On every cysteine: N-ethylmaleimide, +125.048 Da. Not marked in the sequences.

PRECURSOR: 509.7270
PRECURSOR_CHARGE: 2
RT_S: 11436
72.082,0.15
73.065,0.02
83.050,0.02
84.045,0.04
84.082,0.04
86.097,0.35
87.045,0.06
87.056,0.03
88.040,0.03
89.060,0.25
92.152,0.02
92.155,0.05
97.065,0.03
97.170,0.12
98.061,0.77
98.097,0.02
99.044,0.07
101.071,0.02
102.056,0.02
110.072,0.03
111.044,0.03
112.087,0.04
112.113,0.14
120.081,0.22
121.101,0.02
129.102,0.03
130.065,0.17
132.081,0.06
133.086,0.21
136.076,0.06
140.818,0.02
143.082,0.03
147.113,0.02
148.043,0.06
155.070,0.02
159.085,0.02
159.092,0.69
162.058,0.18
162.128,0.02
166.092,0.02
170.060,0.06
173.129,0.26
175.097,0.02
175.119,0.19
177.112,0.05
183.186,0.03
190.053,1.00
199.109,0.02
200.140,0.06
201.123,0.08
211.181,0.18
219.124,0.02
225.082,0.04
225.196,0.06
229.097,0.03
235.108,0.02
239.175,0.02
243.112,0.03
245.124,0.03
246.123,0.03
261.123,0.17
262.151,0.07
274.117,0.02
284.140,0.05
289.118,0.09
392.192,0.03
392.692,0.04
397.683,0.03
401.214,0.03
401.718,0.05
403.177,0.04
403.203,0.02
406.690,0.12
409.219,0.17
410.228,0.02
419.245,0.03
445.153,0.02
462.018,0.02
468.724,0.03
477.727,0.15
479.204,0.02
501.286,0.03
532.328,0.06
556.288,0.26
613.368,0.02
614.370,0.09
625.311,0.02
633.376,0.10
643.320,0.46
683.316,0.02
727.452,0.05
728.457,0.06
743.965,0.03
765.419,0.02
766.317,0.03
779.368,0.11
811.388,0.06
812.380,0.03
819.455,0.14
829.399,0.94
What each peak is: 190.053 (b1) | 829.399 (y6) | 159.092 (imm W) | 643.320 (y5) | 556.288 (y4) | 120.081 (imm F) | 175.119 (y1) | 162.058 (a1) | 409.219 (y3) | 477.727 (parent-CH4SO++) | 406.690 (y6-NH3++) | 262.151 (y2) | 811.388 (y6-H2O) | 112.087 (imm R-NH3) | 812.380 (y6-NH3) | 245.124 (y2-NH3) | 392.192 (y3-NH3) | 246.123 (int(WS-CO)) | 235.108 (int(SF)) | 274.117 (int(WS)) | 445.153 (b3-H2O) | 625.311 (y5-H2O)
Potential peptides:
1) [+42.0106]-M[+15.9949]WSFFSR 99%
Modified residues: acetylation on the N-terminus and oxidation on M1
Chemical formula: C48H63N11O12S
Monoisotopic mass: 1017.4378 Da
Precursor mass error: +1.6 ppm
Intensity explained: 46%
Cleavages seen: 6 of 6
Organism: Drosophila melanogaster
Observed mass: 1017.439 Da
Order not shown by the fragments: none
Probable co-eluting peptide: SLWTLMIR, charge 2, m/z 510.29; its peaks: 201.123 (b2) | 419.245 (y3) | 532.328 (y4) | 633.376 (y5) | 819.455 (y6)

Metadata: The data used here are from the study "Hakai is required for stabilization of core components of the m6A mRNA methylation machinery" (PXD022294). Sample source (organism): Drosophila melanogaster. The study asks how the E3 ubiquitin ligase Hakai contributes to the m6A mRNA methyltransferase complex in Drosophila S2R+ cells. Proteome analyses compared Hakai-depleted cells with lacZ dsRNA control cells using SILAC forward and reverse label swaps, and label-free proteomes were acquired for control knockdowns. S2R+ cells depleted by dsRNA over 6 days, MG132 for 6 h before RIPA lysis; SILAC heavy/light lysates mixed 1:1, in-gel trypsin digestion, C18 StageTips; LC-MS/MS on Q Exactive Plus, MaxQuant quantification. Conditions of this sample: strain: S2R+; material: cells; genotype: control knockdown (lacZ dsRNA). For digestion, trypsin was used. The spectra come from Q Exactive Plus, and fragmentation was by HCD.